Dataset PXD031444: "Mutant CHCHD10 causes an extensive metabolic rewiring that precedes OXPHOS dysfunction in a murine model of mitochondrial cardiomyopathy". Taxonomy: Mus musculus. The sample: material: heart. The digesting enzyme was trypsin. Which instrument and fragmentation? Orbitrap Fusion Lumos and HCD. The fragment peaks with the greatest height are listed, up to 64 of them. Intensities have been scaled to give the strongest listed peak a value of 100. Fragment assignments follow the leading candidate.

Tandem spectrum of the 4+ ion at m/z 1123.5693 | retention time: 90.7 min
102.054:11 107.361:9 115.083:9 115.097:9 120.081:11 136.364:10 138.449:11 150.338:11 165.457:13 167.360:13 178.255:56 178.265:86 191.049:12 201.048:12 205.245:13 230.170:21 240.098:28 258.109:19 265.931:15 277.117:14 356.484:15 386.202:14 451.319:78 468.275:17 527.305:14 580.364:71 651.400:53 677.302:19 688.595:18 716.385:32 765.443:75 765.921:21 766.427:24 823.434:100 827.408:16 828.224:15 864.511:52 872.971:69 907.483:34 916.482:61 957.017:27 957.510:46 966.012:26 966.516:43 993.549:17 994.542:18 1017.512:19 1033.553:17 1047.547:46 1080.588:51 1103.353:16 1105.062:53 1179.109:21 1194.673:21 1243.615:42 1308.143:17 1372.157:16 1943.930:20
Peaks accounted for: 451.319: y1 | 580.364: y2 | 651.400: y3 | 765.443: y4 | 864.511: y5 | 993.549: y6 | 1080.588: y7 | 468.275: b1 | 827.408: b4 | 716.385: b7 2+ | 765.921: b8 2+ | 823.434: b9 2+ | 872.971: b10 2+ | 916.482: b11 2+ | 966.012: b12 2+ | 1047.547: b13 2+ | 1105.062: b14 2+ | 1372.157: b18 2+ | 907.483: b11-H2O 2+ | 957.017: b12-H2O 2+ | 957.510: b12-NH3 2+ | 240.098: internal EQ-H2O | 258.109: internal EQ | 277.117: internal FE | 102.054: imm. E | 120.081: imm. F | 766.427: b8 2+ isotope | 966.516: b12 2+ isotope
Potential peptides:
#1 [TMTpro]-YTEEGK[TMTpro]DVDVSVYDFEEEQQEGLLSEVNAEK[TMTpro] (0.99)
Modifications: a TMTpro tag on the N-terminus, a TMTpro tag on K6 and a TMTpro tag on K31
Monoisotopic mass: 4490.2322 Da
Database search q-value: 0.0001
Source protein: Transcriptional repressor CTCF (Ctcf, Q61164)
Species: Mus musculus
Neutral mass: 4490.248 Da
Residues whose order the peaks leave open: T2-E4, G5-D7, F15-E18, Q19-L24